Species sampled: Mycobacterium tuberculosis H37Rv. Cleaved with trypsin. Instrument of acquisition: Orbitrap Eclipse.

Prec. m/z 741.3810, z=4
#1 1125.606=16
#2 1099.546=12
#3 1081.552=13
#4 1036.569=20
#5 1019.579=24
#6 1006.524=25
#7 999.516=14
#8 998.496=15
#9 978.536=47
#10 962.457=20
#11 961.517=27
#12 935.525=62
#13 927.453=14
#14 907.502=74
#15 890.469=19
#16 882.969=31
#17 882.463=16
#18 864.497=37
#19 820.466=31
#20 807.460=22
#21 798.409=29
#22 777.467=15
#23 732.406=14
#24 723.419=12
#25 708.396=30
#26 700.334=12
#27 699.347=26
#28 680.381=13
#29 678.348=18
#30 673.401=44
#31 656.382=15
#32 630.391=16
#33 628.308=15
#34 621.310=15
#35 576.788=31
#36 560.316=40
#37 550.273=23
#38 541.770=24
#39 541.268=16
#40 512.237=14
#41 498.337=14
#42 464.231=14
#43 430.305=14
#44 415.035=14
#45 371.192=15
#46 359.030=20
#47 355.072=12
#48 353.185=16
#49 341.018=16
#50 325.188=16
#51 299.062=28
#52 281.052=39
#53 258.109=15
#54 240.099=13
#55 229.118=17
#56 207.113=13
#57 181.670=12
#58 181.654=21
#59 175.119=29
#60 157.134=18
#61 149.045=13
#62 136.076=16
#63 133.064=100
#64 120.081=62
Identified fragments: y(4) 430.31, y(6) +YD 708.40, y(7) +V 807.46, y(9) +GA 935.53, y(10) +T 1036.57, b(6) 628.31, b(7) +A 699.35, b(8) +V 798.41, b(9) +E 927.45, b(9) 2+ 464.23, b(10) +A 998.50, b(11) +T 1099.55, b(11) 2+ 550.27, b(13) 2+ +AA 621.31, b(11)-H2O 2+ 541.27, b(12)-H2O 2+ 576.79, int(AVEA) 371.19, Imm-Y 136.08
Candidate sequences:
1. GRPTSEAVEATAAILDESQTGAVYDAIVK - 90%
PTMs: none
Theoretical neutral mass: 2961.4931 Da
Precursor mass error: +0.6 ppm
Matched intensity: 26%
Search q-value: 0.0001
Organism: Mycobacterium tuberculosis
Measured neutral mass: 2961.495 Da